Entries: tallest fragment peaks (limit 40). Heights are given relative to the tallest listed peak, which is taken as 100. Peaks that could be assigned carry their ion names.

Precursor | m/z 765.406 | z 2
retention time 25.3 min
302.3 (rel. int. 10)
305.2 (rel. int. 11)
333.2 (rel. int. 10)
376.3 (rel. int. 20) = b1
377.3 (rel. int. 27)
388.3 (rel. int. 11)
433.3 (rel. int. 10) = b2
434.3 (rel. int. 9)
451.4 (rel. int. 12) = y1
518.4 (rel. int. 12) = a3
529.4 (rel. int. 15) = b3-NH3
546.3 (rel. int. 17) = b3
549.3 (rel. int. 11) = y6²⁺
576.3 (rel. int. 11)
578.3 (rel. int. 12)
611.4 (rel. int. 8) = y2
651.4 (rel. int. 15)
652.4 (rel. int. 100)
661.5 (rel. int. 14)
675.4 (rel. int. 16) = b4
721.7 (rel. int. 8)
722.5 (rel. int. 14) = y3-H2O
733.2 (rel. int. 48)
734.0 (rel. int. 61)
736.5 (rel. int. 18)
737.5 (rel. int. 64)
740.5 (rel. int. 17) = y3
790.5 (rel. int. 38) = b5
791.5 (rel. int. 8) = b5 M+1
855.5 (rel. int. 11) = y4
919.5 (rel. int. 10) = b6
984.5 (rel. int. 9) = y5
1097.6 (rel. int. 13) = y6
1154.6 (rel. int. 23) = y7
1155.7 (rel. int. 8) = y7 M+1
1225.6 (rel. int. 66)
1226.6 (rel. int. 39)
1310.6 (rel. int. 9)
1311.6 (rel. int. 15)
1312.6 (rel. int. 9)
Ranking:
  [iTRAQ8plex]-AGLEDEC[Carbamidomethyl]K[iTRAQ8plex] [near certain]
Mods: an iTRAQ 8-plex tag on the N-terminus, carbamidomethylation on C7 and an iTRAQ 8-plex tag on K8
Molecular formula: C50[13C]14H108N16[15N]2O22S
Monoisotopic mass: 1528.8017 Da
Matched intensity: 32%
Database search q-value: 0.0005
Protein match: MIA SH3 domain ER export factor 3 (Mia3, A0ABK0LMS4)
Location: 1573-1580

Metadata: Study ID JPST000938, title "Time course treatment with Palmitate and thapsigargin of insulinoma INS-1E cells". This sample is of Rattus rattus origin. Conditions of this sample: material: INS-1E insulinoma cells; strain: INS-1E. The protease used was trypsin. Fragmentation by CID; spectra measured on LTQ Orbitrap Velos. Fragments were measured at unit resolution, so match them within 0.5 m/z.